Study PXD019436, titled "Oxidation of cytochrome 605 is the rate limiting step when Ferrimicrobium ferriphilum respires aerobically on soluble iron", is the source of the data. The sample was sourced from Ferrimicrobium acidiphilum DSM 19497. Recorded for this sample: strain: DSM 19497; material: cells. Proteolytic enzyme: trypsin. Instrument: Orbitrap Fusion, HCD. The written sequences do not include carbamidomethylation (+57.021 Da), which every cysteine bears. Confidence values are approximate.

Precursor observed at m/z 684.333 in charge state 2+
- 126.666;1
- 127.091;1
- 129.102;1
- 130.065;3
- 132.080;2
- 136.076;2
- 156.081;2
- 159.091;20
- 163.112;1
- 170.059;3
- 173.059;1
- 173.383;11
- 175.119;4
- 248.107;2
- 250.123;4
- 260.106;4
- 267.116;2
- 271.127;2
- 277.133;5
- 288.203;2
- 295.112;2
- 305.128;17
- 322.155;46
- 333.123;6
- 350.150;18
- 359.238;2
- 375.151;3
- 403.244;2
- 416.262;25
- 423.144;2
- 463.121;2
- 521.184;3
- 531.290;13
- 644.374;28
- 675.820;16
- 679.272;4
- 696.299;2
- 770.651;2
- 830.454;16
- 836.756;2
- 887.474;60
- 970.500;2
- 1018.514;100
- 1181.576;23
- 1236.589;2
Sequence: WYMGWLDGALR
Confidence: 99%
Modified residues: none
Theoretical neutral mass: 1366.6492 Da
Matched intensity: 81%
Bond coverage: 10 of 10
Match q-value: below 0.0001
Organism: Ferrimicrobium acidiphilum
Neutral mass: 1366.651 Da
Order taken from the database: none
Explained peaks: 175.119 (y1+); 288.203 (y2+); 359.238 (y3+); 416.262 (y4+); 531.290 (y5+); 644.374 (y6+); 830.454 (y7+); 887.474 (y8+); 1018.514 (y9+); 1181.576 (y10+); 350.150 (b2+); 322.155 (a2+); 675.820 (p-NH3++); 267.116 (int(YM-CO)); 295.112 (int(YM)); 375.151 (int(MGW)); 136.076 (imm. Y); 159.091 (imm. W)